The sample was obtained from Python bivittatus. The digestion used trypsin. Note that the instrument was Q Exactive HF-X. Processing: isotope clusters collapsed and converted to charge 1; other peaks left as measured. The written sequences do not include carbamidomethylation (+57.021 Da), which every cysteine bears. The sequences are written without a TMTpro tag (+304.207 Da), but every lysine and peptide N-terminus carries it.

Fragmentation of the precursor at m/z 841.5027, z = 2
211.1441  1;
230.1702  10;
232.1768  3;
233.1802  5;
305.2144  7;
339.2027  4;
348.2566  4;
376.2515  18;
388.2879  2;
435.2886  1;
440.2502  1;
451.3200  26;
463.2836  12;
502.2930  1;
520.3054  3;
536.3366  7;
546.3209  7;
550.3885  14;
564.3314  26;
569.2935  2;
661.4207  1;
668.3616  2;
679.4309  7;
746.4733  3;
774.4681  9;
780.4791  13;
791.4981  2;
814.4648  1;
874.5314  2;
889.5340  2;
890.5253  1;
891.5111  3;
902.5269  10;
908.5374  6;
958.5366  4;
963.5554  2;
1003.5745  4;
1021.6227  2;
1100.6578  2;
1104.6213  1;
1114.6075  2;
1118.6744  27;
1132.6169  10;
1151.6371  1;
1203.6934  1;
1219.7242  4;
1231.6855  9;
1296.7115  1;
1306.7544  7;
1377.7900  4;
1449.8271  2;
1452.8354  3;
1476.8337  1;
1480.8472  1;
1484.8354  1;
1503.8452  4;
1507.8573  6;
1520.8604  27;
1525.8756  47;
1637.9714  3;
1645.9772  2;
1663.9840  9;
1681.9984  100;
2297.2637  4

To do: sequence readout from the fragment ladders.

A precursor at m/z 841.5027 with charge 2+ means a neutral mass of 1680.991 Da.

y ladder from the C-terminus, baseline water + proton = 19.018:
y1 451.3200: +432.3022 = K(+304.21)
y2 550.3885: +99.0685 = V
y3 679.4309: +129.0424 = E
y4 780.4791: +101.0482 = T
y5 908.5374: +128.0583 = Q
y6 1021.6227: +113.0853 = L/I
y7 1118.6744: +97.0517 = P
y8 1219.7242: +101.0498 = T
y9 1306.7544: +87.0302 = S
MH+ minus the last y ion: 375.24 = A with the terminal +304.21

For the b series, read from the N-terminus and start from a proton (1.007):
b1 376.2515: +375.2442 = A with the terminal +304.21
b2 463.2836: +87.0321 = S
b3 564.3314: +101.0478 = T
b5 774.4681: +210.1367 = a gap, perhaps L/I + P
b6 902.5269: +128.0588 = Q
b7 1003.5745: +101.0476 = T
b8 1132.6169: +129.0424 = E
b9 1231.6855: +99.0686 = V
Gap between the last b ion and the whole peptide (MH+, less water): 432.30 = K(+304.21)

The match is the peptide ASTPLQTEVK. Its calculated mass is 1680.991 Da. The steps do not tell L from I, so the letters chosen there are not shown by the ladders.

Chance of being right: 99%
Annotated peaks: precursor (1682.00), y7 (1118.67), y1 (451.32), b3 (564.33), b1 (376.25), y2 (550.39), y4 (780.48), b2 (463.28), b8 (1132.62), b6 (902.53), b9 (1231.69), b5 (774.47), cleaved tag (305.21), y3 (679.43), a3 (536.34), y9 (1306.75), b3-H2O (546.32), y5 (908.54), a1 (348.26), b7 (1003.57), y8 (1219.72), internal PLQ (339.20), a5 (746.47), y5-NH3 (891.51), internal PLQTEV (668.36), internal PLQTE (569.29), y7-H2O (1100.66), b8-H2O (1114.61), y6 (1021.62), a6 (874.53), y5-H2O (890.53), a8 (1104.62), y3-H2O (661.42), internal TPLQ (440.25), a2 (435.29), a9 (1203.69), internal PL (211.14)